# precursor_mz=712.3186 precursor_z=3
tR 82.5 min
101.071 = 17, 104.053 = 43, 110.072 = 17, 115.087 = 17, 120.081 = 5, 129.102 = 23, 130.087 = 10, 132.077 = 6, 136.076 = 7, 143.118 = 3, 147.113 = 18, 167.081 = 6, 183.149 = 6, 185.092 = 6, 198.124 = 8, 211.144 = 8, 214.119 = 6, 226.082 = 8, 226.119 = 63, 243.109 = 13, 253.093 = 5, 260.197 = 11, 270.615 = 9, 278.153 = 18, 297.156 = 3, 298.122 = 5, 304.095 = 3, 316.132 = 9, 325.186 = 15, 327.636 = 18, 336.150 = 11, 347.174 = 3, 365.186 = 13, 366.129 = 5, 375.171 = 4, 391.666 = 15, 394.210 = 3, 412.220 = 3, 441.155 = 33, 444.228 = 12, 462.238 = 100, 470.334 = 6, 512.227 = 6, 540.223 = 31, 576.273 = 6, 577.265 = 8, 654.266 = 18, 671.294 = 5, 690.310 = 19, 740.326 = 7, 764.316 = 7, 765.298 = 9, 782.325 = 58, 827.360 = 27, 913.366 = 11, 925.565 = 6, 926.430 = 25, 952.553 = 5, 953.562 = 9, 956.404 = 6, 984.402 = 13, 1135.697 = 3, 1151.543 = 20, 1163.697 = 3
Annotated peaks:
- imm Q, 101.071
- imm M, 104.053
- imm H, 110.072
- y1-H2O, 129.102
- y1-NH3, 130.087
- imm Y, 136.076
- y1, 147.113
- int PS-H2O, 167.081
- int PS, 185.092
- int PQ-CO, 198.124
- int VN, 214.119
- int PQ, 226.119
- int NQ, 243.109
- b2, 253.093
- b5++, 270.615
- y2, 278.153
- int APQ, 297.156
- int PSM-H2O, 298.122
- int N(deam)GM, 304.095
- int PSM, 316.132
- int PQV, 325.186
- b6++, 327.636
- y3-H2O, 347.174
- y3, 365.186
- int SYD, 366.129
- b7++, 391.666
- int PQVS, 412.220
- b4, 441.155
- y4-H2O, 444.228
- y4, 462.238
- a5, 512.227
- b5, 540.223
- y10++, 576.273
- y5, 577.265
- b6, 654.266
- int PQVSYD, 690.310
- y6, 740.326
- b7-H2O, 764.316
- b7-NH3, 765.298
- b7, 782.325
- y7, 827.360
- b8, 913.366
- y8, 926.430
- a9, 956.404
- b9, 984.402
- y10, 1151.543
Best candidate: HN(deam)GMVNQMAPQVSYDPSMK
Confidence: 0.98
Molecular formula: C89H139N25O30S3 | Theoretical neutral mass: 2133.9282 Da | Precursor mass error: +2.7 ppm | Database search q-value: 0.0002 | From protein: Sucrase-isomaltase, intestinal (Mgam, A0A571BF69) | Order not shown by the fragments: H1-N2, G3-M4, P10-Q11

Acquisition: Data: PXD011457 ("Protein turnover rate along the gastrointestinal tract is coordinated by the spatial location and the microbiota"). The material is from Mus musculus. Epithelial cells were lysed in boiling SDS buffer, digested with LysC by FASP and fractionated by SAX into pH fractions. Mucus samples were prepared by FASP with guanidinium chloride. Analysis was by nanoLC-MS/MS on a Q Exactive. Sample conditions: fraction: SAX fraction pH 11. Precursors were fragmented using HCD.